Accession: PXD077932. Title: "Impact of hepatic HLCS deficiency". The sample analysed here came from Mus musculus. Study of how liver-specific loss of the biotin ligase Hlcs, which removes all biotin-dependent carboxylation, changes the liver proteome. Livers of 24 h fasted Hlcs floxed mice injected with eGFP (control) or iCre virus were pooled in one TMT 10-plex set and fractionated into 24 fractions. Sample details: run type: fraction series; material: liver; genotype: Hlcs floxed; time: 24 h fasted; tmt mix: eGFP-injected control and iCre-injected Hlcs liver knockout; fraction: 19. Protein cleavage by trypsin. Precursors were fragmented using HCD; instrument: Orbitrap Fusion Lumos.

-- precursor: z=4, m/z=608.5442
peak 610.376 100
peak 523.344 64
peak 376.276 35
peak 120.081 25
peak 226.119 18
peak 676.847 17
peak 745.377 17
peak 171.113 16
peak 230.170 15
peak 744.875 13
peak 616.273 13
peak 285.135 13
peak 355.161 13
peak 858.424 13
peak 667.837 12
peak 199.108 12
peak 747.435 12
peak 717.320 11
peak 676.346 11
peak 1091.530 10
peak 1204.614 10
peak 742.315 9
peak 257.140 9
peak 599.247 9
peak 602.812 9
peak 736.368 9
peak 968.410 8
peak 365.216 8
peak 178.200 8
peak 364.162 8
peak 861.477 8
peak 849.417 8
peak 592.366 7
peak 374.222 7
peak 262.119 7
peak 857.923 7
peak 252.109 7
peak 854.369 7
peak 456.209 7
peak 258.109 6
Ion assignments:
376.276 y1
523.344 y2
610.376 y3
747.435 y4
374.222 y4++
861.477 y5
1091.530 y7
1204.614 y8
602.812 y8++
676.346 y9++
744.875 y10++
857.923 y12++
199.108 b2
456.209 b4
717.320 b6
592.366 y3-H2O
365.216 y4-H2O++
667.837 y9-NH3++
736.368 y10-NH3++
849.417 y12-NH3++
171.113 a2
226.119 int PQ
252.109 int NH
257.140 int HF-CO
258.109 int QE
262.119 int FN
285.135 int HF
355.161 int PQE
364.162 int PEH
616.273 int PQEFN
120.081 imm. F
230.170 whole tag
676.847 y9++ isotope
745.377 y10++ isotope
858.424 y12++ isotope
ID: TPQEFNPEHFLDDNHSFK(tmt) (prob. 0.99)
Elemental formula: C107[13C]4H156N27[15N]O34; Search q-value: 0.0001; Taxon: Mus musculus; Residues whose order the peaks leave open: T1-P2, Q3-E4, F5-N6, P7-E8